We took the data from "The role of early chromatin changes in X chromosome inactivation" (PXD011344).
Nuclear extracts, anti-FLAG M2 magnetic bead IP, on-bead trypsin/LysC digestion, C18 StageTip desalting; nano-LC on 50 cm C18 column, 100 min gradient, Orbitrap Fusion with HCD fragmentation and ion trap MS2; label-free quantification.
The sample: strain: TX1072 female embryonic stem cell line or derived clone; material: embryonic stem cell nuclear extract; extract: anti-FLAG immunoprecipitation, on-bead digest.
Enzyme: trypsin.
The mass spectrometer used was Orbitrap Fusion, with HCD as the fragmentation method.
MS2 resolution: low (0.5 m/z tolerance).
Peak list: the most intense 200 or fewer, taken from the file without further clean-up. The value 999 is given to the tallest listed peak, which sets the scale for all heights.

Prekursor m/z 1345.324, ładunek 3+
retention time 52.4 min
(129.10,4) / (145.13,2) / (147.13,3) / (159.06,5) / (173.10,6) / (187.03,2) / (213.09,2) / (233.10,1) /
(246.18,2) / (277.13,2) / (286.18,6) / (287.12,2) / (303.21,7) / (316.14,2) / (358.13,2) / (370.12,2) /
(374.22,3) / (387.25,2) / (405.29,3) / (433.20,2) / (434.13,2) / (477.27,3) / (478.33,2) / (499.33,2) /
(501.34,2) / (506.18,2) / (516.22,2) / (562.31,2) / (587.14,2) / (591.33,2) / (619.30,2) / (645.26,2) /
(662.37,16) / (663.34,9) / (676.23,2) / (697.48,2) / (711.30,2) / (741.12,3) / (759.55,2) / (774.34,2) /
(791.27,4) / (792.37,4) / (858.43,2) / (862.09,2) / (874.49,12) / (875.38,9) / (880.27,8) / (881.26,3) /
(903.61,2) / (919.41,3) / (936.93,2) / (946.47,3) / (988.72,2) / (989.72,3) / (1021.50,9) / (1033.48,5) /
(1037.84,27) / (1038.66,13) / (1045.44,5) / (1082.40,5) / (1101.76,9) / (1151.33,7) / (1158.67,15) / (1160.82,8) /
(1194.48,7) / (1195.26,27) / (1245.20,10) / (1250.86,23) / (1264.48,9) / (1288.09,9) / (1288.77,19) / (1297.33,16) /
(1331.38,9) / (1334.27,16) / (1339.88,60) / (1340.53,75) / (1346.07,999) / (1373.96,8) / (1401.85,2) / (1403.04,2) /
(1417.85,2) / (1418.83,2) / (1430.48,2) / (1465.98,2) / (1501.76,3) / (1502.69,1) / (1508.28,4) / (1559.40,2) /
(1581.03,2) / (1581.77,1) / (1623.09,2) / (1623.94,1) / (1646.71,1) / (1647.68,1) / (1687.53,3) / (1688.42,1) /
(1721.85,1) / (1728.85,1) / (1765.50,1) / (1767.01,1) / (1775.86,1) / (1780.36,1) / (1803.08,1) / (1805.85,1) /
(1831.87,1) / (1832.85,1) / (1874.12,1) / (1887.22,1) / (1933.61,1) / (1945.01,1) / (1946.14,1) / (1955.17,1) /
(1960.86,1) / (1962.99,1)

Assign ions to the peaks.
147.13 y1 +K, 246.18 y2 +V, 303.21 y3 +G, 374.22 y4 +A, 477.27 y5 +C, 591.33 y6 +N, 662.37 y7 +A, 874.49 y9 +PD, 1021.50 y10 +F, 1037.84 y20^2, 1101.76 y21^2 +K, 1151.33 y22^2 +V, 1194.48 y23^2 +S, 1373.96 y26^2 +END, 1430.48 y27^2 +I, 1465.98 y28^2 +A, 1288.09 y36^3, 173.10 b2 +TA, 286.18 b3 +L, 433.20 b4 +F, 562.31 b5 +E, 676.23 b6 +N, 791.27 b7 +D, 919.41 b8 +K, 1033.48 b9 +N, 1288.77 b12 +AAI, 1417.85 b13 +E, 1832.85 b17, 1581.03 b29^2, 129.10 y1-H2O, 774.34 b7-NH3, 145.13 a2, 405.29 a4, 663.34 y7+i

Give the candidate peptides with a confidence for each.
TALFENDKNAAIENDSVKPTRPSSNAIEFPDANCAGVK
Confidence in the match: confident

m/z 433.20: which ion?
Peak at m/z 433.20, assigned b4: the first 4 residues (TALF), charge 1+.

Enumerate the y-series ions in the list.
y1, y2, y3, y4, y5, y6, y7, y9, y10, y20, y21, y22, y23, y26, y27, y28 and y36.

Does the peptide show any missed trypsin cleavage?
The sequence shows 1: after K8.

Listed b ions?
b2, b3, b4, b5, b6, b7, b8, b9, b12, b13, b17 and b29.